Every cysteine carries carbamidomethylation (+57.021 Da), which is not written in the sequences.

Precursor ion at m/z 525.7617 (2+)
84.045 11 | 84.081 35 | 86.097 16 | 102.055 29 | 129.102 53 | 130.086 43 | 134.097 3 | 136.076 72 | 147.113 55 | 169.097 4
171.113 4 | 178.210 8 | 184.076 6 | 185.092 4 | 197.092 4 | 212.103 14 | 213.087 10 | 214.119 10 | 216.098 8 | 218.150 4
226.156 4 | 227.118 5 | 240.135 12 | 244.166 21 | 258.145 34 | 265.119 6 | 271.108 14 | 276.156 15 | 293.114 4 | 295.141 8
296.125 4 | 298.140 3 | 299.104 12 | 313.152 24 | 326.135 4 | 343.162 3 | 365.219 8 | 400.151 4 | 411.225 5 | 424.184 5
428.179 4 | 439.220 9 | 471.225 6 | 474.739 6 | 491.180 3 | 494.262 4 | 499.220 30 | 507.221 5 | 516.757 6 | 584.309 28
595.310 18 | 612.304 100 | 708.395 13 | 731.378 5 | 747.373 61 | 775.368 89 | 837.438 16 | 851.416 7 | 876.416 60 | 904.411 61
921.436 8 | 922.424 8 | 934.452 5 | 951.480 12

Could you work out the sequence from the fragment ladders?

Precursor m/z 525.7617, charge 2+, neutral mass 1049.509 Da.

Start at 19.018 (water plus a proton) and follow the y series from the C-terminus:
y1 147.113: +128.095 = K
y2 276.156: +129.043 = E
y3 439.220: +163.064 = Y
y(n) 708.395: +269.175 = possibly L/I + R (order not shown)
Last y ion to MH+: 342.12 = a stretch that the mass alone does not identify

b series | from N-terminus | start H+ (1.007):
b(n) 400.151: +399.144 = a stretch that the mass alone does not identify
b(n) 499.220: +99.069 = V
b(n) 612.304: +113.084 = L/I
b(n) 775.368: +163.064 = Y
b(n) 904.411: +129.043 = E
From: last b ion; to: whole peptide (MH+ - H2O); difference: 128.09 = K

Across the two ladders, b 400.151 to the complement of y 708.395: 57.02 = G

That gives <342.12>GVLYEK; these steps do not settle the rest. Any L could be I.

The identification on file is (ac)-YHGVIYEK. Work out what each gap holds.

(ac)-YH weighs 342.133, for the gap of 342.12.
Total: 1049.518 Da calculated, 1049.509 Da from the precursor.

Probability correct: 0.90
Peak labels: 84.045 is imm E-H2O, 84.081 is imm K-NH3, 86.097 is imm L/I, 102.055 is imm E, 129.102 is y1-H2O, 130.086 is y1-NH3, 136.076 is imm Y, 147.113 is y1, 258.145 is y2-H2O, 265.119 is internal-YE-CO, 276.156 is y2, 293.114 is internal-YE, 400.151 is b3, 439.220 is y3, 471.225 is a4, 499.220 is b4, 516.757 is precursor-H2O++, 584.309 is a5, 612.304 is b5, 708.395 is y6, 747.373 is a6, 775.368 is b6, 876.416 is a7, 904.411 is b7